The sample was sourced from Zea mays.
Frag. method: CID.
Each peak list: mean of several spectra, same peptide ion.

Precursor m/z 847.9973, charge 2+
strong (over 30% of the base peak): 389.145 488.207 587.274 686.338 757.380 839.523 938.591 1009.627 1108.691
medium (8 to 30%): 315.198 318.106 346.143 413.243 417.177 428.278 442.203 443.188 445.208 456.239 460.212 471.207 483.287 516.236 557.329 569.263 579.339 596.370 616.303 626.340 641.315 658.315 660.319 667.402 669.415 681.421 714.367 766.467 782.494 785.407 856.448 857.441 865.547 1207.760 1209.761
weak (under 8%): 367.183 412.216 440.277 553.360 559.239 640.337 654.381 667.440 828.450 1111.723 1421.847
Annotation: y3 +APK = 315.198, y4 +L = 428.278, y6 +LQ = 669.415, y7 +L = 782.494, y8 +G = 839.523, y9 +V = 938.591, y10 +A = 1009.627, y11 +V = 1108.691, y12 +V = 1207.760, y14 +DV = 1421.847, b4 = 389.145, b5 +V = 488.207, b6 +V = 587.274, b7 +V = 686.338, b8 +A = 757.380, b9 +V = 856.448, b6-H2O = 569.263, a5 = 460.212, a9 = 828.450, internal AMD = 318.106, internal MDV = 346.143, internal AMDV = 417.177, internal MDVV = 445.208, b9 isotope = 857.441
Top hit: AAMDVVVAVGLLQLAPK (confidence 0.99)
Formula: C77H135N19O21S
Share of listed intensity explained: 70%
Order not fixed by the main ion series: A1-M3, L12-Q13, A15-K17